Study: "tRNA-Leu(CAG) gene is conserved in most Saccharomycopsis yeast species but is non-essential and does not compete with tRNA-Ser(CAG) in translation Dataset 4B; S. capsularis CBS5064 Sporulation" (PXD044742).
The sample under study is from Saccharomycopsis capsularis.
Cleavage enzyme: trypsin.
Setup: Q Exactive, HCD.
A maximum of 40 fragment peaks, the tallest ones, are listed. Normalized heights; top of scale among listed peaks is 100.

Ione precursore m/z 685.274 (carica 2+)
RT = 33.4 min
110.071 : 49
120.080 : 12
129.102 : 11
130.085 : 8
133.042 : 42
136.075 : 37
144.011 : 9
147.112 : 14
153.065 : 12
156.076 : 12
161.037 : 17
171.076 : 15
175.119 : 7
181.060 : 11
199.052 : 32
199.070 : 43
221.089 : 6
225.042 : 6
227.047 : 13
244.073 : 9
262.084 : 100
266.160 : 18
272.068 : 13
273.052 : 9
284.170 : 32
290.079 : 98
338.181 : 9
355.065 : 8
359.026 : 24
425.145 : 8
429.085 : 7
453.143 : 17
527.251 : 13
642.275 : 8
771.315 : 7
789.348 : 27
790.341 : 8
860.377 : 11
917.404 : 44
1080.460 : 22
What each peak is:
y1+	147.112
y2+	284.170
y4+	527.251
y5+	642.275
y6+	789.348
y7+	860.377
y8+	917.404
y9+	1080.460
b2+	290.079
b3+	453.143
y1-H2O+	129.102
y1-NH3+	130.085
y2-H2O+	266.160
b2-H2O+	272.068
a1+	133.042
a2+	262.084
a3+	425.145
YG internal	221.089
imm. H	110.071
imm. F	120.080
imm. Y	136.075
Peptide: C[Carbamidomethyl]EYGAFDNEHK
Posterior probability: 0.99
Not ruled out: none
PTMs: carbamidomethylation on C1; Calculated mass: 1368.5405 Da; Explained intensity: 70%; Protein: Phosphotransferase (DASC09_051840, A0AAV5QTM5); Location: 267-277; Specificity: one end was not made by the enzyme; Stretches of unproven order: C1-E2, N8-E9